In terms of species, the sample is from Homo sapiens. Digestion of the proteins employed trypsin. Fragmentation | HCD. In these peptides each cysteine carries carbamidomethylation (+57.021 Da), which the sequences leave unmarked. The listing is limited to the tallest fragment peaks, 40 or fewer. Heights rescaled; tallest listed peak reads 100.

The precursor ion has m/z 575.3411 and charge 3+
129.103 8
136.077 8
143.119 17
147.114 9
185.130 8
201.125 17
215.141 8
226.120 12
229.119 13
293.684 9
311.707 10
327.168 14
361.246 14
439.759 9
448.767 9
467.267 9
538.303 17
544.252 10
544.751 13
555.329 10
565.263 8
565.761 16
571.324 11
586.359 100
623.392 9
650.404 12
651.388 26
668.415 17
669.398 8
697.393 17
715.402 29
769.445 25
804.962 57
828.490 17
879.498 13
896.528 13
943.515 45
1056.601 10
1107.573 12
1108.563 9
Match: QNKIAILDIEPQTLK
Estimated confidence: high, 99%
Mods: none
Molecular formula: C77H134N20O24
Error: +7.8 ppm
Intensity explained: 69%
Protein match: 55 kDa erythrocyte membrane protein (MPP1, Q00013)
Annotated peaks:
129.103 8 y1-H2O
136.077 8 ?
143.119 17 ?
147.114 9 y1
185.130 8 int. IA
201.125 17 int. LD-CO
215.141 8 int. TL
226.120 12 int. PQ
229.119 13 int. LD
293.684 9 y5²⁺
311.707 10 ?
327.168 14 int. PQT
361.246 14 y3
439.759 9 b8-H2O²⁺
448.767 9 b8²⁺
467.267 9 b4-NH3
538.303 17 b5-NH3
544.252 10 ?
544.751 13 ?
555.329 10 b5
565.263 8 ?
565.761 16 ?
571.324 11 ?
586.359 100 y5
623.392 9 ?
650.404 12 b6-H2O
651.388 26 b6-NH3
668.415 17 b6
669.398 8 ?
697.393 17 y6-H2O
715.402 29 y6
769.445 25 ?
804.962 57 ?
828.490 17 y7
879.498 13 b8-NH3
896.528 13 b8
943.515 45 y8
1056.601 10 y9
1107.573 12 ?
1108.563 9 ?